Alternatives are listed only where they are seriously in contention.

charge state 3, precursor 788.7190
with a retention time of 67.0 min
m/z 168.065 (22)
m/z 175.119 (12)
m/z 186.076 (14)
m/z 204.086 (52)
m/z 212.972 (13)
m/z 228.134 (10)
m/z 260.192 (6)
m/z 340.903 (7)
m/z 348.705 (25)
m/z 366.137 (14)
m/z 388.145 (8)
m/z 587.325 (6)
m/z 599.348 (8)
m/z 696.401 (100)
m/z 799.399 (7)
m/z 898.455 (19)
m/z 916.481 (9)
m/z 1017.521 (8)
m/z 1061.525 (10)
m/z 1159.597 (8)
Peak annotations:
175.12	y1
228.13	b2
348.71	y6^2
388.15	internal SGEN
599.35	y5
696.40	y6
799.40	b7-18
898.46	y8
916.48	b8
1061.53	y9
Rank 1: VQNQFSLVSGENYSDPPVIDR - probable
Elemental formula: C103H158N28O36; Explained intensity: 58%; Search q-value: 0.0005; Protein match: Vacuolar protein sorting 13 homolog C (VPS13C, E1BPX1)

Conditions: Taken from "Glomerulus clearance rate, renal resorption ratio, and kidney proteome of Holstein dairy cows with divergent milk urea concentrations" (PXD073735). Taxonomy: Bos taurus. Peptides were produced with trypsin as the protease. MS used: Q Exactive HF.